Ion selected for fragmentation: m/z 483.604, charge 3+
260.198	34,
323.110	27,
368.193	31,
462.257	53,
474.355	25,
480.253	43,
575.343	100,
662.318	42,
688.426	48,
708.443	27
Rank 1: AVNTFEVIISDLK - 0.90
Modified residues: none
Bonds covered: 5 of 12
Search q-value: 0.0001
Measured neutral mass: 1447.790 Da
Stretches of unproven order: A1-E6, S10-D11, L12-K13
Fragment annotation: y_2+ 260.198, b_4-H2O+ 368.193, y_4+ 462.257, y_5+ 575.343, b_6+ 662.318, y_6+ 688.426

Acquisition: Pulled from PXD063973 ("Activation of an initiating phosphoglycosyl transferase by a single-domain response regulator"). Sample species: Myxococcus xanthus DK 1622. Experimental condition: strain: DK1622 background; material: cells. Protease for the digest: trypsin. Note that the data were acquired on Orbitrap Exploris 480 with HCD fragmentation.